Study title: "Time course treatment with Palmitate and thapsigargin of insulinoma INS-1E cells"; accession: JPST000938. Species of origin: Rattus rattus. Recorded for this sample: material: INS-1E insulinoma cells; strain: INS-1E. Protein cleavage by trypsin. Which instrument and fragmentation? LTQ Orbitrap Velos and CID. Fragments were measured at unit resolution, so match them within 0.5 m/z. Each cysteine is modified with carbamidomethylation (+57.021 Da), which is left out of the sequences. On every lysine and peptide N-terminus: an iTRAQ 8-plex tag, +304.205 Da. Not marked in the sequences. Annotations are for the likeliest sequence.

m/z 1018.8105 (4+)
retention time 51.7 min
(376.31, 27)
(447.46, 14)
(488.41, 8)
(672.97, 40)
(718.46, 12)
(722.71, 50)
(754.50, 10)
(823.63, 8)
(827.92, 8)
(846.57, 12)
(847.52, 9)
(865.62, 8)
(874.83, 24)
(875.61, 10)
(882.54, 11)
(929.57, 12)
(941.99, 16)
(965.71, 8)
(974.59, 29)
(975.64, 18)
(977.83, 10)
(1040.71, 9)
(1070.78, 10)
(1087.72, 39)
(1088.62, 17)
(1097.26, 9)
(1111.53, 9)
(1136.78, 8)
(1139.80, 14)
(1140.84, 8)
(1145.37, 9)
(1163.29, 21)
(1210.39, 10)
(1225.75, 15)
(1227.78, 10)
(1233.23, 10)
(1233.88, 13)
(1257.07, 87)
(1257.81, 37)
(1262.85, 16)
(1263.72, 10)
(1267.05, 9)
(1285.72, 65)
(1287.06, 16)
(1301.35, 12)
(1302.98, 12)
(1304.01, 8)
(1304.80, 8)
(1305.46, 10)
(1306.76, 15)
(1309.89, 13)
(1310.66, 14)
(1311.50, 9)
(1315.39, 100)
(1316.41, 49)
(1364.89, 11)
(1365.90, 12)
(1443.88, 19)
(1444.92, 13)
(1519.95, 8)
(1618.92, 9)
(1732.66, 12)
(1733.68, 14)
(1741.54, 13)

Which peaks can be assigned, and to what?
488.41 (y4) | 718.46 (y6 +TE) | 846.57 (y7 +Q) | 974.59 (y8 +Q) | 1087.72 (y9 +L) | 1519.95 (y10 +K) | 1618.92 (y11 +V) | 874.83 (y12^2 +E) | 1210.39 (y18^2) | 1267.05 (y19^2 +L) | 1315.39 (y20^2 +P) | 1364.89 (y21^2 +V) | 1741.54 (y25^2) | 1233.23 (y28^3 +ASG) | 376.31 (b1 +A) | 447.46 (b2 +A) | 754.50 (b5 +SGY) | 672.97 (b8^2 +SAK) | 1443.88 (b9 +V) | 722.71 (b9^2) | 1163.29 (b17^2) | 1227.78 (b18^2 +E) | 1136.78 (y17-H2O^2) | 1257.81 (y19-H2O^2) | 1732.66 (y25-H2O^2) | 823.63 (b6-H2O) | 975.64 (y8 M+1) | 1088.62 (y9 M+1) | 1444.92 (b9 M+1)

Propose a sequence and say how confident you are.
#1 AASGYSAKVPLEVQEADEVKLQQTEAELR	99%

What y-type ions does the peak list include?
y4, y6, y7, y8, y9, y10, y11, y12, y18, y19, y20, y21, y25 and y28.

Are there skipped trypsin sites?
2 missed, following K8 and K20.

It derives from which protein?
Valine--tRNA ligase (Vars1, Q04462, Rattus norvegicus), residues 1223 to 1251; number of other genes with the same peptide: 2.